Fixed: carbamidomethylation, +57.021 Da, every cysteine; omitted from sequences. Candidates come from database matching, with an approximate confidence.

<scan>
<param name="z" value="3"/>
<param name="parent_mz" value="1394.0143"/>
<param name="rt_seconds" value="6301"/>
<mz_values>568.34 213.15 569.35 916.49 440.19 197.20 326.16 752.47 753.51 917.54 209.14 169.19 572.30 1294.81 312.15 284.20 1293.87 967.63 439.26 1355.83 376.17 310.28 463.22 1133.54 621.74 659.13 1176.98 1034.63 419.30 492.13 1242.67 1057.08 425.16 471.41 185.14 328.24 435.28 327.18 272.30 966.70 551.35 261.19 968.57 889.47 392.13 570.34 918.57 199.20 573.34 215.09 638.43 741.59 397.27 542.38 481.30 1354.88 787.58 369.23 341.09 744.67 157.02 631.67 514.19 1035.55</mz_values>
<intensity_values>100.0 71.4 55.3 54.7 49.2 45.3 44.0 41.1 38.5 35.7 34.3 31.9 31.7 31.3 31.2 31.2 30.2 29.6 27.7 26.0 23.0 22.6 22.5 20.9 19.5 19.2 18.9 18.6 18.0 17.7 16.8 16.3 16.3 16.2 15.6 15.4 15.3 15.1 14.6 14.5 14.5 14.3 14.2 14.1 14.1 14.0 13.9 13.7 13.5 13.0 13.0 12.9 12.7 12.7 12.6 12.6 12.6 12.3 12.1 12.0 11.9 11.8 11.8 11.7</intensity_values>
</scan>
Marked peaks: 209.14 b2, 261.19 y2, 328.24 y6²⁺, 419.30 b4, 471.41 y4, 542.38 y10²⁺, 551.35 y5-NH3, 568.34 y5, 638.43 y6-NH3, 741.59 y14²⁺, 752.47 y7, 916.49 b9, 917.54 b9+i, 1354.88 b13
Proposed sequence: AHPLPESALPVELPDVPDYSPVLFDPDDADSEPSPPLNK
Estimated probability: 0.90
Could also be: none found
Modifications: none
Molecular formula: C189H283N43O64
Precursor error: -0.0 ppm
Backbone bonds with an ion: 11 of 38
Order not fixed by the main ion series: A1-H2, P3-L4, P5-L9, P10-L13, P14-D25, P26-A29, D30-E32, P36-L37, N38-K39

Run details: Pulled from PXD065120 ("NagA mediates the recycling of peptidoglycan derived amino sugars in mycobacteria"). Species of origin: Mycolicibacterium smegmatis. The sample: material: whole cells; medium: Middlebrook 7H9; time: mid-exponential phase (OD600 0.8); genotype: wild type. The sample was digested using trypsin. Instrument: Orbitrap Fusion. Fragment m/z values are accurate only to about 0.5.